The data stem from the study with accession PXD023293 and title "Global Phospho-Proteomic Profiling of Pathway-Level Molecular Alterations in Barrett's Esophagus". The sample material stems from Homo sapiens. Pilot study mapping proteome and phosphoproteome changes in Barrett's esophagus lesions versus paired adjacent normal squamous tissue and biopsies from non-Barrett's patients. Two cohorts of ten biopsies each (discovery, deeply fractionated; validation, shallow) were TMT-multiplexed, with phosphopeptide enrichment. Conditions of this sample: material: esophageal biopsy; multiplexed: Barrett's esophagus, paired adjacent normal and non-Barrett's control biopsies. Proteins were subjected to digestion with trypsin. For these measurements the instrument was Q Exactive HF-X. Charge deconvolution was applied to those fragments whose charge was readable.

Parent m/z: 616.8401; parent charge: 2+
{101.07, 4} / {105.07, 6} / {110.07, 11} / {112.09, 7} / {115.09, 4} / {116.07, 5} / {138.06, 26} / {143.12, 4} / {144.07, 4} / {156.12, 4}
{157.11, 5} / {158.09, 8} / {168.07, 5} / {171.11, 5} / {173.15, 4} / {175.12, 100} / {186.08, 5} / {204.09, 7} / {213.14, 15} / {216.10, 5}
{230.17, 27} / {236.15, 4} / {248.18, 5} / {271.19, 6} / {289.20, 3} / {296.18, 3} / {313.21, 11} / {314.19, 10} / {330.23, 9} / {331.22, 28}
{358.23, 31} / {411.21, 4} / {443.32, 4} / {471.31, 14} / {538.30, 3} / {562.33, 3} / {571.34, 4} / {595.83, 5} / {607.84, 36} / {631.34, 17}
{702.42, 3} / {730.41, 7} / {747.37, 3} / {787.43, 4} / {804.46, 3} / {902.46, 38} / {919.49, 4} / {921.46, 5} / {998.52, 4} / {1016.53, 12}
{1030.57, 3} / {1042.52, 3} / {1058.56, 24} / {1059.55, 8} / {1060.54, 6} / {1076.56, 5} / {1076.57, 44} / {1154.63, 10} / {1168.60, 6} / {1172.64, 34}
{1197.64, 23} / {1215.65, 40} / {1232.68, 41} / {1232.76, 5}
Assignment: [+229.1629]-QIC[+57.0215]VGDRR 0.99
Formula: C47[13C]4H90N17[15N]O15S; Calculated monoisotopic mass: 1231.6658 Da; Precursor mass error: -0.1 ppm; Cleavages seen: 7 of 7; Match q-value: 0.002; Protein match: Cathepsin G (CTSG, P08311); Location: 184-191; Organism: Homo sapiens; Measured neutral mass: 1231.666 Da; Order taken from the database: none
Peaks accounted for:
{101.07, 4} (immonium Q) / {105.07, 6} (n/a) / {110.07, 11} (n/a) / {112.09, 7} (immonium R-NH3) / {115.09, 4} (n/a) / {116.07, 5} (n/a) / {138.06, 26} (n/a) / {143.12, 4} (n/a) / {144.07, 4} (n/a) / {156.12, 4} (n/a)
{157.11, 5} (y1-H2O) / {158.09, 8} (y1-NH3) / {168.07, 5} (n/a) / {171.11, 5} (n/a) / {173.15, 4} (n/a) / {175.12, 100} (y1) / {186.08, 5} (n/a) / {204.09, 7} (n/a) / {213.14, 15} (n/a) / {216.10, 5} (n/a)
{230.17, 27} (intact tag) / {236.15, 4} (n/a) / {248.18, 5} (n/a) / {271.19, 6} (n/a) / {289.20, 3} (n/a) / {296.18, 3} (n/a) / {313.21, 11} (y2-H2O) / {314.19, 10} (y2-NH3) / {330.23, 9} (a1) / {331.22, 28} (y2)
{358.23, 31} (b1) / {411.21, 4} (n/a) / {443.32, 4} (a2) / {471.31, 14} (b2) / {538.30, 3} (n/a) / {562.33, 3} (n/a) / {571.34, 4} (n/a) / {595.83, 5} (n/a) / {607.84, 36} (prec-H2O 2+) / {631.34, 17} (b3)
{702.42, 3} (a4) / {730.41, 7} (b4) / {747.37, 3} (n/a) / {787.43, 4} (b5) / {804.46, 3} (n/a) / {902.46, 38} (b6) / {919.49, 4} (n/a) / {921.46, 5} (n/a) / {998.52, 4} (n/a) / {1016.53, 12} (n/a)
{1030.57, 3} (a7) / {1042.52, 3} (n/a) / {1058.56, 24} (b7) / {1059.55, 8} (n/a) / {1060.54, 6} (n/a) / {1076.56, 5} (n/a) / {1076.57, 44} (n/a) / {1154.63, 10} (n/a) / {1168.60, 6} (n/a) / {1172.64, 34} (n/a)
{1197.64, 23} (n/a) / {1215.65, 40} (n/a) / {1232.68, 41} (prec) / {1232.76, 5} (n/a)